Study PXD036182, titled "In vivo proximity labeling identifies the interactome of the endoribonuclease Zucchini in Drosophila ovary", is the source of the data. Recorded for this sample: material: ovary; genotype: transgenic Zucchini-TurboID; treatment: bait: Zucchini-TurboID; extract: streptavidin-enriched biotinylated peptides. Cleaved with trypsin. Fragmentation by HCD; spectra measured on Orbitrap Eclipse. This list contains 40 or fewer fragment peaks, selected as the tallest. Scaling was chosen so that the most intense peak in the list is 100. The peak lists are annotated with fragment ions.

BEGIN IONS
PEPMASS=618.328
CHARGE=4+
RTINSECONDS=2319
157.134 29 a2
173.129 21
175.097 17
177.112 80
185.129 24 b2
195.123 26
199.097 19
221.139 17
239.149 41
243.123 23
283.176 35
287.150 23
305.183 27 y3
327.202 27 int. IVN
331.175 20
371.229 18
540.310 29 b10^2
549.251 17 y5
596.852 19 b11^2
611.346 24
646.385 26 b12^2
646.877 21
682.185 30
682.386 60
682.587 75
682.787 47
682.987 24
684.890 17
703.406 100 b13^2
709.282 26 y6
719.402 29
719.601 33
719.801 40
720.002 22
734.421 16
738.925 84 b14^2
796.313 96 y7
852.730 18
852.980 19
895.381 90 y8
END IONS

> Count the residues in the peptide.
23 residues.

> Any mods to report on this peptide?
Yes, namely carbamidomethylation on C18.

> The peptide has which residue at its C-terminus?
K, that is, lysine.

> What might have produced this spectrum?
AIVANFHRLGIVNAVVSC(+57.02)EDGTK
Match confidence: 99%

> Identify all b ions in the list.
b2, b10, b11, b12, b13 and b14.

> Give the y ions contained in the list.
y3, y5, y6, y7 and y8.